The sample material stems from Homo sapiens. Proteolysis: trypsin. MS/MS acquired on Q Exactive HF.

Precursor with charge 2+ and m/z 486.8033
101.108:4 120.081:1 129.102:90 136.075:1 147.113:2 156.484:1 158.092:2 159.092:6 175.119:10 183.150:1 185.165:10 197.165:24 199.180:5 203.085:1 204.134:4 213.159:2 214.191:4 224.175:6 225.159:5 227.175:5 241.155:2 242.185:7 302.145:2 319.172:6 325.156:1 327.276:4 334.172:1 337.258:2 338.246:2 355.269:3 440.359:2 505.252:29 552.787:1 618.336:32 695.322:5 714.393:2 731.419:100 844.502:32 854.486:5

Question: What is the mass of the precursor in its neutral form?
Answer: 971.592 Da, i.e. (m/z − 1.00728) × 2.

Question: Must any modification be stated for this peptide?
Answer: Nope.

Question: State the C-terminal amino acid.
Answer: Arginine [R].

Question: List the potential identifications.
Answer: KILIWSGR (confidence 0.99)

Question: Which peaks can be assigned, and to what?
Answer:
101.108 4 a1
120.081 1 ?
129.102 90 ?
136.075 1 ?
147.113 2 ?
156.484 1 ?
158.092 2 y1-NH3
159.092 6 imm W
175.119 10 y1
183.150 1 ?
185.165 10 ?
197.165 24 ?
199.180 5 internal-IL-CO
203.085 1 ?
204.134 4 ?
213.159 2 ?
214.191 4 a2
224.175 6 b2-H2O
225.159 5 b2-NH3
227.175 5 internal-IL
241.155 2 ?
242.185 7 b2
302.145 2 y3-NH3
319.172 6 y3
325.156 1 ?
327.276 4 a3
334.172 1 ?
337.258 2 b3-H2O
338.246 2 b3-NH3
355.269 3 b3
440.359 2 ?
505.252 29 y4
552.787 1 ?
618.336 32 y5
695.322 5 ?
714.393 2 y6-NH3
731.419 100 y6
844.502 32 y7
854.486 5 ?

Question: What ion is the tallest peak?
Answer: mz=731.419; ion=y6; description=the last 6 residues (LIWSGR), charge 1+

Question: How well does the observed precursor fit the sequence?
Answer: That is an error of +0.4 ppm, since the calculated m/z is 486.8031.

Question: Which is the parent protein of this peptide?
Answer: Protein FAM162A (FAM162A, Q96A26), residues 69 to 76.